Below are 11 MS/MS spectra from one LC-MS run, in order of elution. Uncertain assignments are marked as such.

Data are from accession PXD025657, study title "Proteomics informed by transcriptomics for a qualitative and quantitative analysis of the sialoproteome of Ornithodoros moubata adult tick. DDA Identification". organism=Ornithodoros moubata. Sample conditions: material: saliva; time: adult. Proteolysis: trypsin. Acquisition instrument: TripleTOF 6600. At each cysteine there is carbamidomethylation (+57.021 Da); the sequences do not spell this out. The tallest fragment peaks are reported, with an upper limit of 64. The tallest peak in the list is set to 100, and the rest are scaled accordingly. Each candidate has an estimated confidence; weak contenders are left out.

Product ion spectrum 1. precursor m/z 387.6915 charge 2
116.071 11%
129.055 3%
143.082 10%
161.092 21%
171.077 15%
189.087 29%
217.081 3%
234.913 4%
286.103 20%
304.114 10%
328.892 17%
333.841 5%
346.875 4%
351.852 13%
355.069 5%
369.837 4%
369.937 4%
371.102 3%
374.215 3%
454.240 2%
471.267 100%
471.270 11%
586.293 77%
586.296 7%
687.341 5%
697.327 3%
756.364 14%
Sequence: STDPQAR
P(correct): 0.85
Competing matches: none of these (0.15)
Modifications: none
Elemental formula: C30H51N11O13
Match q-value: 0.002
Protein match: Moubatin (Q04669)
Order not fixed by the main ion series: Q5-R7
Marked peaks:
y3 +QAR: 374.215
y4 +P: 471.267
y5 +D: 586.293
y6 +T: 687.341
b2 +ST: 189.087
b3 +D: 304.114
y4-NH3: 454.240
b2-H2O: 171.077
b3-H2O: 286.103
a2: 161.092
internal-TD: 217.081

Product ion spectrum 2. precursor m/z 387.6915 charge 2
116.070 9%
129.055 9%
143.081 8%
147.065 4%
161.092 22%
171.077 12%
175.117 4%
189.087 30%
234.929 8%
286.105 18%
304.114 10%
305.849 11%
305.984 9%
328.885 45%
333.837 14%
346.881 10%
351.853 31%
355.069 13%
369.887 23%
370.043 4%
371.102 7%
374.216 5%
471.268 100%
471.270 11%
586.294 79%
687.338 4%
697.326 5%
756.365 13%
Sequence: STDPQAR
P(correct): 0.90
Modifications: none
Elemental formula: C30H51N11O13
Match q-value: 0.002
Protein match: Moubatin (Q04669)
Order not fixed by the main ion series: Q5-A6
Marked peaks:
y1 +R: 175.117
y3 +QA: 374.216
y4 +P: 471.268
y5 +D: 586.294
y6 +T: 687.338
b2 +ST: 189.087
b3 +D: 304.114
b2-H2O: 171.077
b3-H2O: 286.105
a2: 161.092

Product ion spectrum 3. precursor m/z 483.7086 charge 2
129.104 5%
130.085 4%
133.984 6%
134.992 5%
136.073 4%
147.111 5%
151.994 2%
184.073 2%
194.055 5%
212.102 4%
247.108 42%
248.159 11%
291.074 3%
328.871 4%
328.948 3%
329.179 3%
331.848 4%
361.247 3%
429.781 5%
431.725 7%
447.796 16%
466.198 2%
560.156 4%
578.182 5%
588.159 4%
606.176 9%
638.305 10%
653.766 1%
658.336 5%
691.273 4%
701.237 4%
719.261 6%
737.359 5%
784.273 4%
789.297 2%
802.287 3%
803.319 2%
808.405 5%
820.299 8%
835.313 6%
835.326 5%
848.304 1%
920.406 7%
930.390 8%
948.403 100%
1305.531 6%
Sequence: unknown

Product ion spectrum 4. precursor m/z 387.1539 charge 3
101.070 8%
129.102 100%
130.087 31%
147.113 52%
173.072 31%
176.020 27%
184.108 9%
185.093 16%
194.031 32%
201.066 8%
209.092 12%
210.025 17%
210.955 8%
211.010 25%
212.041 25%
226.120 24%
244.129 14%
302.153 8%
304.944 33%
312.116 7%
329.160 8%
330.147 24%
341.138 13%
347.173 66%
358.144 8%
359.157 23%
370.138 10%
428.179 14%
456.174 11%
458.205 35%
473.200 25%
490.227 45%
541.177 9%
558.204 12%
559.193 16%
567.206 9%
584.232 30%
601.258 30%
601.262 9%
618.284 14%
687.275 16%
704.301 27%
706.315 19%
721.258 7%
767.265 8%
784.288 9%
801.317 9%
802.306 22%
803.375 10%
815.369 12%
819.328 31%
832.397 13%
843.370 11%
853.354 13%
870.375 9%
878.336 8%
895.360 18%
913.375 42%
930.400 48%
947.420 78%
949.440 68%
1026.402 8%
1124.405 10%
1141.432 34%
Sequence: none found

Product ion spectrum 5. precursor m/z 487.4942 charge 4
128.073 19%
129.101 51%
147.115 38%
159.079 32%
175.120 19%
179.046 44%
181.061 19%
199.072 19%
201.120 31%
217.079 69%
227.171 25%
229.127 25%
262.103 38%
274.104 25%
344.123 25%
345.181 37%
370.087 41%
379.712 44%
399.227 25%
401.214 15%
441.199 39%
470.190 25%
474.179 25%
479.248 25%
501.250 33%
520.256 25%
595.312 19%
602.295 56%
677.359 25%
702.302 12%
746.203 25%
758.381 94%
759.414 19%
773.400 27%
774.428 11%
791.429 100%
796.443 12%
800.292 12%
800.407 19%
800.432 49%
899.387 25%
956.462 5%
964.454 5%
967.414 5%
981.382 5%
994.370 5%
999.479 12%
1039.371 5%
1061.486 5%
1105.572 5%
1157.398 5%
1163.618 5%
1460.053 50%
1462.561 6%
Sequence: no peptide assigned

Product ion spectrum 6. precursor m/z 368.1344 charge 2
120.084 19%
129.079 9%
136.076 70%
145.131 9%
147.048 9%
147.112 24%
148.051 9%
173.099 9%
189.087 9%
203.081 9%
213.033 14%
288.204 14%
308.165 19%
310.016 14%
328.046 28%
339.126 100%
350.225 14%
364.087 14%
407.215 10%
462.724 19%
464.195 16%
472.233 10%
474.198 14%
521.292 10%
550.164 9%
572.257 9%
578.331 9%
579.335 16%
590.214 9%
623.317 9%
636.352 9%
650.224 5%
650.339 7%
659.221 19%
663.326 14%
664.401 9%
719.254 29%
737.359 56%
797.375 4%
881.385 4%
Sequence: no peptide assigned

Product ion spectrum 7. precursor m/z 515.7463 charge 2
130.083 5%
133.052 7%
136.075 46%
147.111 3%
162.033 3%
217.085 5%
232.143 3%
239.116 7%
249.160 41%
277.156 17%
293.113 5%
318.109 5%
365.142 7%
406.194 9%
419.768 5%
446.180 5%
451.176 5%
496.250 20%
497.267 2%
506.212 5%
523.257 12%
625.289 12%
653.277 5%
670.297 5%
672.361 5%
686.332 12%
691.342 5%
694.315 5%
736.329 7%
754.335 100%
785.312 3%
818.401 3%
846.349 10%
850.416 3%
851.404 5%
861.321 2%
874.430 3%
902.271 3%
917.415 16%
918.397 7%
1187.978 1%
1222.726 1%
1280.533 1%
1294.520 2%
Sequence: LYEEYTGR
P(correct): 0.98
Modifications: none
Elemental formula: C46H67N11O16
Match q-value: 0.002
Order not fixed by the main ion series: Y5-T6, G7-R8
Marked peaks:
y2 +GR: 232.143
y4 +YT: 496.250
y5 +E: 625.289
y6 +E: 754.335
y7 +Y: 917.415
b2 +LY: 277.156
b3 +E: 406.194
y6-H2O: 736.329
a2: 249.160
internal-YE: 293.113
imm(Y): 136.075

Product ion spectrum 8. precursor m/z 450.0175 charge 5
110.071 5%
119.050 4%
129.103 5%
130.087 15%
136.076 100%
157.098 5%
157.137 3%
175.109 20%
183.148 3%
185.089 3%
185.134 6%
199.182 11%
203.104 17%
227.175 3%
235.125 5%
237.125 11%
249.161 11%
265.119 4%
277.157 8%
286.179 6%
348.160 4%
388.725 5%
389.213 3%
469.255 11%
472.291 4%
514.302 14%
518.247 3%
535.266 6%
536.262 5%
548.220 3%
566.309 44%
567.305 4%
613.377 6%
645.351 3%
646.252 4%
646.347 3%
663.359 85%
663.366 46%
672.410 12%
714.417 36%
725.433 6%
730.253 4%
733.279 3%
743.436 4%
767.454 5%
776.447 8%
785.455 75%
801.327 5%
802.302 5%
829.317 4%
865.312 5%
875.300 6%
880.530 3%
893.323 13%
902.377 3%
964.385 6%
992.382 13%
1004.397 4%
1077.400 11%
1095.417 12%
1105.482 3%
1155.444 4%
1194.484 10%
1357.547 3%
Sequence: TTYTDEHSCVYILPPHGQK
P(correct): 0.90
Modifications: only the fixed ones
Elemental formula: C99H148N26O32S
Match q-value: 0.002
Protein match: Salivary lipocalin (TSGP1, F6K8G8)
Order not fixed by the main ion series: Y3-C9, H16-K19
Marked peaks:
y4: 469.255
y5 +P: 566.309
y6 +P: 663.359
y7 +L: 776.447
y7 2+: 388.725
b2 +TT: 203.104
b9: 1095.417
b10 +V: 1194.484
b11 +Y: 1357.547
y1-H2O: 129.103
y1-NH3: 130.087
b3-H2O: 348.160
b9-H2O: 1077.400
a2: 175.109
internal-IL-CO: 199.182
internal-IL: 227.175
internal-TY-CO: 237.125
internal-YI-CO: 249.161
internal-TY: 265.119
internal-YI: 277.157
imm(H): 110.071
imm(Y): 136.076

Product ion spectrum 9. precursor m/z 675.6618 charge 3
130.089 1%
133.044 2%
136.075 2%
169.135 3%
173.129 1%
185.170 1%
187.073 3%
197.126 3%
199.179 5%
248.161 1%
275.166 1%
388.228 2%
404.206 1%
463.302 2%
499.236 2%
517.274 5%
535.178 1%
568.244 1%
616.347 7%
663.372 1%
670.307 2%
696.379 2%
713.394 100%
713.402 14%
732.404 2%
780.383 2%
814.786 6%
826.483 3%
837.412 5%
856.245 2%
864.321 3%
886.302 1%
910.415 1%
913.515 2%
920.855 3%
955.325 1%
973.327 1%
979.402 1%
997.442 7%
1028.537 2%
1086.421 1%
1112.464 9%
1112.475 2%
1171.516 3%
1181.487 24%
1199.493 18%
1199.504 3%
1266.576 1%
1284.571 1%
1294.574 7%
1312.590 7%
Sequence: IIVHSDDGCDSLPVENVR
P(correct): 0.99
Modifications: only the fixed ones
Elemental formula: C84H137N25O31S
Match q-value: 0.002
Protein match: Sialidase-1 (A0A1Z5LH02)
Order not fixed by the main ion series: I1-H4, S5-D7, N16-R18
Marked peaks:
y3 +NVR: 388.228
y4 +E: 517.274
y5 +V: 616.347
y6 +P: 713.394
y7 +L: 826.483
y8 +S: 913.515
y9 +D: 1028.537
b4: 463.302
b7 +SDD: 780.383
b8 +G: 837.412
b9 +C: 997.442
b10 +D: 1112.464
b11 +S: 1199.504
b12 +L: 1312.590
y6-NH3: 696.379
b11-H2O: 1181.487
b12-H2O: 1294.574
a2: 199.179
imm(C(cam)): 133.044

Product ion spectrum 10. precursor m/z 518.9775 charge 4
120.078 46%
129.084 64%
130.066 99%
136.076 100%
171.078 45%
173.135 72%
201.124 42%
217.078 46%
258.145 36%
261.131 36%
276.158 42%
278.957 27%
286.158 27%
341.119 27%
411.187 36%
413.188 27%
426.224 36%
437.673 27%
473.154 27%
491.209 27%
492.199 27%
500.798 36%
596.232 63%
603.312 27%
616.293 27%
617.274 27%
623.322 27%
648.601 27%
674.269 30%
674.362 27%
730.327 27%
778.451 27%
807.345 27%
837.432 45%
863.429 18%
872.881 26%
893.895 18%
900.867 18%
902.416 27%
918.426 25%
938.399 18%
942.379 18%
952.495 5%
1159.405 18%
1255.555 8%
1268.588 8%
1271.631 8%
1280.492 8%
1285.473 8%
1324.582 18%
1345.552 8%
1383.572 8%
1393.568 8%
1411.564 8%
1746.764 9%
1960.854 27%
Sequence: none found

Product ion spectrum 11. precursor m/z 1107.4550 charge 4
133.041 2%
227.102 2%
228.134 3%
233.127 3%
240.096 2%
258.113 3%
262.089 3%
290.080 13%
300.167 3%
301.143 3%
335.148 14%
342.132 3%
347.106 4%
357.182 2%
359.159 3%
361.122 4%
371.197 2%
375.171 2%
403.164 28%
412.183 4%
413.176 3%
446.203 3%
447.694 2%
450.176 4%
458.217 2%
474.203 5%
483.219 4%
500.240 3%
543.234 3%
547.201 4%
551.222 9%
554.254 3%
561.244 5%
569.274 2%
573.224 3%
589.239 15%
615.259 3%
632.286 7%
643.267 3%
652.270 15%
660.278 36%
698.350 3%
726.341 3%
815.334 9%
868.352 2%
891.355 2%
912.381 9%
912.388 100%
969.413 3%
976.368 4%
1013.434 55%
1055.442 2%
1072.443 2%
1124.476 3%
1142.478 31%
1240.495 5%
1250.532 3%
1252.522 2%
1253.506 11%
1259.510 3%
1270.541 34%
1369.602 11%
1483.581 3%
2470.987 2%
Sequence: CELWAPEGQASGVGNSCDSHFATYSCGEVQETPYTTDCR
P(correct): 0.90
Modifications: only the fixed ones
Elemental formula: C183H268N52O69S4
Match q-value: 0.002
Protein match: TSGP4 (M9W8K9)
Order not fixed by the main ion series: C1-E2, P6-E28, Q30-E31, C38-R39
Marked peaks:
y2 +CR: 335.148
y3 +D: 450.176
y4 +T: 551.222
y5 +T: 652.270
y6 +Y: 815.334
y7 +P: 912.388
y8 +T: 1013.434
y10 +QE: 1270.541
y11 +V: 1369.602
b2 +CE: 290.080
b3 +L: 403.164
b4 +W: 589.239
b5 +A: 660.278
y7-H2O 2+: 447.694
y10-H2O: 1252.522
y10-NH3: 1253.506
b10-H2O: 1124.476
a1: 133.041
a3: 375.171
a4: 561.244
a5: 632.286
internal-PE: 227.102
internal-VQ: 228.134
internal-LW: 300.167
internal-PEGQ: 412.183
internal-PEGQA: 483.219